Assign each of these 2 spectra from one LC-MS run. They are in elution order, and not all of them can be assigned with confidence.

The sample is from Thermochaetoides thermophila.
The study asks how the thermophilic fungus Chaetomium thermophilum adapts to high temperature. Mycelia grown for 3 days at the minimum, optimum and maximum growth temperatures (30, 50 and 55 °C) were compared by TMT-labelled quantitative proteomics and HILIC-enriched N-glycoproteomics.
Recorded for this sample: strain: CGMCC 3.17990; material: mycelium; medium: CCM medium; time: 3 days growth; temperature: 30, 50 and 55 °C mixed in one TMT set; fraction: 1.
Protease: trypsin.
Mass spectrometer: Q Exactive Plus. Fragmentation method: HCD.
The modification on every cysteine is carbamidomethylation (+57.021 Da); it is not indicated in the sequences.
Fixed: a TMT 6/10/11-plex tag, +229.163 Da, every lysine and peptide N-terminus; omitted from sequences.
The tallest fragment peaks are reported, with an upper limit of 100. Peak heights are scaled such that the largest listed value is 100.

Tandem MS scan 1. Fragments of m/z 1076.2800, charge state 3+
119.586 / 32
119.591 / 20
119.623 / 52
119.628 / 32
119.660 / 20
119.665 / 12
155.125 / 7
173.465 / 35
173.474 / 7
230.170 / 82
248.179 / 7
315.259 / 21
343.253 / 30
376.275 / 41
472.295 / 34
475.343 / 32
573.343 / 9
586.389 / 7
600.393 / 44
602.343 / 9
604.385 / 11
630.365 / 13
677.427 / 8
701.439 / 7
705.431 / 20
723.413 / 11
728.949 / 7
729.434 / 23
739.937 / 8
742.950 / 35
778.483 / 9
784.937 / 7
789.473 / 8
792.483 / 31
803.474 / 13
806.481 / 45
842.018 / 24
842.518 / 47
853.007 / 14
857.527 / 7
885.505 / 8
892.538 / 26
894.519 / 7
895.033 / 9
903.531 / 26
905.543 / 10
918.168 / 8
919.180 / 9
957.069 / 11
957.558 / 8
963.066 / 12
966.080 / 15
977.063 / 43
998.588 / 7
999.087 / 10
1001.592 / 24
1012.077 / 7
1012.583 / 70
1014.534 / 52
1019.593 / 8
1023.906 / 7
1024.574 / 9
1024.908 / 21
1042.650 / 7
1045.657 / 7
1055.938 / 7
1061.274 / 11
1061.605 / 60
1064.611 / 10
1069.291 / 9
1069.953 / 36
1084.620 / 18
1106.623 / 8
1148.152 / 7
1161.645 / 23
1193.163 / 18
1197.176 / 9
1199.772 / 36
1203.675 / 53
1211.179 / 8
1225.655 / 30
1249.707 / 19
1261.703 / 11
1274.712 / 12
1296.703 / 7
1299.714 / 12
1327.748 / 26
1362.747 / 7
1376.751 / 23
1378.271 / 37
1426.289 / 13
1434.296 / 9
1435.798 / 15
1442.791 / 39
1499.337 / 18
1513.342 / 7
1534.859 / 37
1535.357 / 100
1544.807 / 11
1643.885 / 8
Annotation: none
Interpretation: no confident match

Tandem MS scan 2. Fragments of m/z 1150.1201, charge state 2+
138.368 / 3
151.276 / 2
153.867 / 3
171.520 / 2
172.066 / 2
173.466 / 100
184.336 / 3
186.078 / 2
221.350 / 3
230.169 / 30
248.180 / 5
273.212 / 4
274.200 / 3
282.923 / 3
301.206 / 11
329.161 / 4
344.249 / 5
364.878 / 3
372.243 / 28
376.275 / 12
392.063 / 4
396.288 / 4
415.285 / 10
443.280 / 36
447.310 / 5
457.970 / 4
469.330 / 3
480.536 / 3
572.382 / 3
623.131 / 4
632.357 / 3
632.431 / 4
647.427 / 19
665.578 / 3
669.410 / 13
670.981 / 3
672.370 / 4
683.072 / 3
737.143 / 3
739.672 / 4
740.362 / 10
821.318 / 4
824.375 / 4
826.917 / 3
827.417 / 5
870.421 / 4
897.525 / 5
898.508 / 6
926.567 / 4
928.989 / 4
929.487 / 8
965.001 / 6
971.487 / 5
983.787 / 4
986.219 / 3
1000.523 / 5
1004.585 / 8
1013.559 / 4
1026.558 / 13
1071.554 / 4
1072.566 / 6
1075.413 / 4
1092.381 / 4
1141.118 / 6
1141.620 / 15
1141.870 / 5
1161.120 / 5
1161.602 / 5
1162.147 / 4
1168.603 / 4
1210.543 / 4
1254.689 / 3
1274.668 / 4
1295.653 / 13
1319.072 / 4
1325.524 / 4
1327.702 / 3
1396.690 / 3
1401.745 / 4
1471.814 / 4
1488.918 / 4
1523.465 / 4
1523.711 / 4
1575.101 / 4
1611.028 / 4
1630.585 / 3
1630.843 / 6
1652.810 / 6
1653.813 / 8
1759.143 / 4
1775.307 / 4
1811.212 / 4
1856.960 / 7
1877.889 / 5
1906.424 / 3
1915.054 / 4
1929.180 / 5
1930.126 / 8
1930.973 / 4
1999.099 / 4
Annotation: 376.28 (y1 +K) | 447.31 (y2 +A) | 647.43 (y4 +SI) | 897.53 (y6 +LD[+21.9819]) | 1026.56 (y7 +E) | 1254.69 (y9 +LD) | 1401.75 (y10 +F) | 1856.96 (y14) | 928.99 (y14(2+)) | 301.21 (b1 +A) | 372.24 (b2 +A) | 443.28 (b3 +A) | 898.51 (b7) | 1652.81 (b13) | 273.21 (a1) | 344.25 (a2) | 415.29 (a3) | 1141.12 (prec-H2O(2+)) | 1141.62 (prec-NH3(2+)) | 230.17 (whole tag) | 929.49 (y14(2+) iso1) | 1653.81 (b13 iso1)
Interpretation: AAAPCVVFLDELDSIAK with a sodium ion in place of a proton (+21.982 Da); the site is not settled
Certainty: 90%